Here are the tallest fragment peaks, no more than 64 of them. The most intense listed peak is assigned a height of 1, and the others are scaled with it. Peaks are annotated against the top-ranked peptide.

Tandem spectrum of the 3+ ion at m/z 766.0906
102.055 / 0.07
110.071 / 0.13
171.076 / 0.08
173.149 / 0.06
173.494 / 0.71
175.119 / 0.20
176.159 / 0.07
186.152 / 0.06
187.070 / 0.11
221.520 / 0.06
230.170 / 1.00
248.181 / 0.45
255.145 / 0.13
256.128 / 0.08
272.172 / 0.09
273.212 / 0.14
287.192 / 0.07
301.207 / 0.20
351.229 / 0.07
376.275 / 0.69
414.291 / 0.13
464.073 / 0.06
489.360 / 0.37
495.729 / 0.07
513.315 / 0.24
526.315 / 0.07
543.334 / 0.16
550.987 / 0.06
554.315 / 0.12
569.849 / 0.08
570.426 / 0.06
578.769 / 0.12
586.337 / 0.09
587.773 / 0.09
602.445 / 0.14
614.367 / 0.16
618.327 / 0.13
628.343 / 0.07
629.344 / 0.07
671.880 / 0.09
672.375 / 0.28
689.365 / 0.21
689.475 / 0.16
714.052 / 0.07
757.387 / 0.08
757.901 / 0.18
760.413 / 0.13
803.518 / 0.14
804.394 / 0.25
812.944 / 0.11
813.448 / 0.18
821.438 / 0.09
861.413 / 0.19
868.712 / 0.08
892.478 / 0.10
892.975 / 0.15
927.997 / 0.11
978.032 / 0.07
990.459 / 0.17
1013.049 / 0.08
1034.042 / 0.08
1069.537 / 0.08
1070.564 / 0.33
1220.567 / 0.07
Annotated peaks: 175.119 is y1 +R | 272.172 is y2 +P | 513.315 is y5 +AVA | 628.343 is y6 +D | 757.387 is y7 +E | 614.367 is y9++ +IK(+229.16) | 671.880 is y10++ +D | 812.944 is y13++ +PAN | 301.207 is b1 +(+229.16)-A | 414.291 is b2 +L | 543.334 is b3 +E | 672.375 is b4 +E | 1069.537 is b8 | 892.478 is b12++ | 927.997 is b13++ +A | 1013.049 is b15++ +VA | 255.145 is y2-NH3 | 273.212 is a1 | 760.413 is precursor-NH3+++ | 102.055 is Imm-E | 230.170 is intact tag | 813.448 is y13++ iso1 | 892.975 is b12++ iso1
Putative peptide: (+229.16)-ALEEPANDIK(+229.16)EDAVAPR
Est. probability: 0.99
Other candidates: none found
Modified residues: a TMT 6/10/11-plex tag on the N-terminus and a TMT 6/10/11-plex tag on K10
Chemical formula: C94[13C]8H168N24[15N]2O33
Theoretical neutral mass: 2295.2476 Da
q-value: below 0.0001
Precursor neutral mass: 2295.250 Da

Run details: The sample under study is from Sus scrofa domesticus. Recorded for this sample: strain: Large White; material: myocardial tissue. Protein cleavage by trypsin. The instrument in this experiment was Orbitrap Fusion; ions were fragmented by HCD.